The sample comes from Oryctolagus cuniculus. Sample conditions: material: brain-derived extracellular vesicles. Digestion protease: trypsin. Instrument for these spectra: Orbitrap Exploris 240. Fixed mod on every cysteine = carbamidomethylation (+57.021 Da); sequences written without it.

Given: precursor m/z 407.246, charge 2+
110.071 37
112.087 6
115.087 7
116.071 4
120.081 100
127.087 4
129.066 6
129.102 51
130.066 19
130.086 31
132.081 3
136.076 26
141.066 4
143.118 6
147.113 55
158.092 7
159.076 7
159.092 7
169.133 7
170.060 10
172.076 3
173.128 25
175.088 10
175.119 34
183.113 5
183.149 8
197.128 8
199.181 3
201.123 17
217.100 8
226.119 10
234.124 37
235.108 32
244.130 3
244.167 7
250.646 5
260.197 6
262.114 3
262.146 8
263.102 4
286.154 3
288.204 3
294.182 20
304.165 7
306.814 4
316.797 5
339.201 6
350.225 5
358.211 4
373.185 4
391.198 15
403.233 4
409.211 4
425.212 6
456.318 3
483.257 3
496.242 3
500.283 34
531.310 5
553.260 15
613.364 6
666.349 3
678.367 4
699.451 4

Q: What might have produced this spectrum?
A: SIIPVER
Reliability: 95%
Close rivals: none close

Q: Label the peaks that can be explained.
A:
175.119 → y1
304.165 → y2
403.233 → y3
500.283 → y4
250.646 → y4 2+
613.364 → y5
201.123 → b2
158.092 → y1-NH3
286.154 → y2-H2O
483.257 → y4-NH3
183.113 → b2-H2O
173.128 → a2
112.087 → imm R-NH3

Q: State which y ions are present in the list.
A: y1, y2, y3, y4 and y5.

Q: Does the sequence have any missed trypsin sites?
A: None present.